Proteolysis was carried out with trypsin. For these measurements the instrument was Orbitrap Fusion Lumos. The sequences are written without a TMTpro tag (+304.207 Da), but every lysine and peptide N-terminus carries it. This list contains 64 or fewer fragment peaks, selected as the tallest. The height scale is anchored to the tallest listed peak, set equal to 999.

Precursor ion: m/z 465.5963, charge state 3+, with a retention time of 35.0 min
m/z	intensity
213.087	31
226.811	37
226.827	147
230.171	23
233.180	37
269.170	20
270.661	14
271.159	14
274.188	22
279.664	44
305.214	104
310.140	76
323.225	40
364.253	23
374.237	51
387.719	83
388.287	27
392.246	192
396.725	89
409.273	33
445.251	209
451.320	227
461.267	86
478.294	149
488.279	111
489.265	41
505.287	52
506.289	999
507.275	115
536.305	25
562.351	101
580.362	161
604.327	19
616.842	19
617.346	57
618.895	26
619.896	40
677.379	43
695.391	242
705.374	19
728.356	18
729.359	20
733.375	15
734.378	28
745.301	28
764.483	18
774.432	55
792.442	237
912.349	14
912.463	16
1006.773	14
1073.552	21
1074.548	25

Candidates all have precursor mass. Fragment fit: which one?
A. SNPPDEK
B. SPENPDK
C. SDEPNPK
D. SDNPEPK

A, SNPPDEK. Ion types: b and y; matched: 8 for A, 2 for B, 4 for C and 3 for D.

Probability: 99%
Peak annotations:
213.087 → int PD
305.214 → intact tag
310.140 → int PPD
364.253 → a1+
387.719 → y4-H2O++
392.246 → b1+
396.725 → y4++
445.251 → y5++
451.320 → y1+
478.294 → a2+
488.279 → b2-H2O+
489.265 → b2-NH3+
506.289 → b2+
562.351 → y2-H2O+
580.362 → y2+
677.379 → y3-H2O+
695.391 → y3+
774.432 → y4-H2O+
792.442 → y4+